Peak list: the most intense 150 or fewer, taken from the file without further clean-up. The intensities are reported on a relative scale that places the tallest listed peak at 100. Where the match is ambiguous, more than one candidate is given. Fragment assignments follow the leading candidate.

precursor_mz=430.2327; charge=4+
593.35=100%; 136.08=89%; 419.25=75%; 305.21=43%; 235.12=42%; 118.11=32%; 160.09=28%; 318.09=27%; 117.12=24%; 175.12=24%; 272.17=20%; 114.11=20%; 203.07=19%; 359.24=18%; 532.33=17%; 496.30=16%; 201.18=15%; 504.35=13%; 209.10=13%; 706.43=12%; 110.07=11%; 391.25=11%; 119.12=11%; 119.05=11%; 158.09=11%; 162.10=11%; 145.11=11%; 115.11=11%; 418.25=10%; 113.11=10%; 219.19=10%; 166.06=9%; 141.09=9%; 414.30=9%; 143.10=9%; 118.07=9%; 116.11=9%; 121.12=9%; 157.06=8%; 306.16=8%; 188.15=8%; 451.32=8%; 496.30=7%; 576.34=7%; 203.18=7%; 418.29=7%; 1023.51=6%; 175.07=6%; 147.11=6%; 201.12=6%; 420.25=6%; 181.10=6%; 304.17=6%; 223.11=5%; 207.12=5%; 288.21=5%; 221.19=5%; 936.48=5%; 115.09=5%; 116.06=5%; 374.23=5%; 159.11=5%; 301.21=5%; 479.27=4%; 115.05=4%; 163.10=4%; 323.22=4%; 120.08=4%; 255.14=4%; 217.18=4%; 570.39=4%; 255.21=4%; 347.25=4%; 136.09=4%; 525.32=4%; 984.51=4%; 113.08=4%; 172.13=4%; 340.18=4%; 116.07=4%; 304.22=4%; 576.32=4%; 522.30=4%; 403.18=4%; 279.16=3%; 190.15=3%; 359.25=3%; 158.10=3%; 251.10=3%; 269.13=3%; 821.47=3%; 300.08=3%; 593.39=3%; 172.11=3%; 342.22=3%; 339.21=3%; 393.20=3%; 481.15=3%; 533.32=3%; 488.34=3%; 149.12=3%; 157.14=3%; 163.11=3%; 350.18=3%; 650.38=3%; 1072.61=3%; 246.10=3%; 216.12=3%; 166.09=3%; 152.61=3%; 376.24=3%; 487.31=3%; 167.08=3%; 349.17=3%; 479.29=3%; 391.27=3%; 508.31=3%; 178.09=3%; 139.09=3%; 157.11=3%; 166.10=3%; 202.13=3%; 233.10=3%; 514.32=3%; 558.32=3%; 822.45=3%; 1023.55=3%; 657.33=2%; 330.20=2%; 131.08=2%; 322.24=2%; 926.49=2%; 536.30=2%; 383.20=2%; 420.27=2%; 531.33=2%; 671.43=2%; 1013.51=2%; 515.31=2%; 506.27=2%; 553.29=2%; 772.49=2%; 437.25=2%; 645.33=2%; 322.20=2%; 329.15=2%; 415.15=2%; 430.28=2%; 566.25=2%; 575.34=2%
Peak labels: 175.12 y1; 288.21 y2; 359.24 y3; 496.30 y4; 166.10 y4³⁺; 593.35 y5; 706.43 y6; 821.47 y7; 936.48 y8; 1023.51 y9; 419.25 b1; 532.33 b2; 157.11 y1-H2O; 136.09 y2-NH3²⁺; 342.22 y3-NH3; 479.27 y4-NH3; 576.32 y5-NH3; 514.32 b2-H2O; 515.31 b2-NH3; 391.27 a1; 504.35 a2; 175.07 internal SD-CO; 203.07 internal SD; 209.10 internal HA; 235.12 internal PH; 300.08 internal SDD-H2O; 318.09 internal SDD; 481.15 internal YSDD; 110.07 H immonium; 136.08 Y immonium; 305.21 tag ion; 113.11 reporter ion; 114.11 reporter ion; 115.11 reporter ion; 116.11 reporter ion; 117.12 reporter ion; 118.11 reporter ion; 119.12 reporter ion; 121.12 reporter ion
Shortlist:
  [iTRAQ8plex]-NLYSDDIPHALR (99%)
Mods: an iTRAQ 8-plex tag on the N-terminus; Matched intensity: 56%; Bonds covered: 11 of 11; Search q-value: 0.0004; From protein: Eukaryotic translation initiation factor 3 subunit E (Eif3e, P60229); Position in protein: 60-71; Organism: Mus musculus; Measured neutral mass: 1716.902 Da; Order not shown by the fragments: none

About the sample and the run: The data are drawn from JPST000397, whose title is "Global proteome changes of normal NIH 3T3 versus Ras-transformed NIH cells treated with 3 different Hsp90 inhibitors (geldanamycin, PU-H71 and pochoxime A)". The sample comes from Mus musculus. Conditions of this sample: material: cultured fibroblast cells; time: 24 h treatment; medium: DMEM with 10% fetal bovine serum; mixed in run: normal NIH-3T3 and Ras-transformed NIH-3T3 cells treated with vehicle (DMSO), geldanamycin, PU-H71 or pochoxime A. The digestion used trypsin. Recorded on TripleTOF 5600.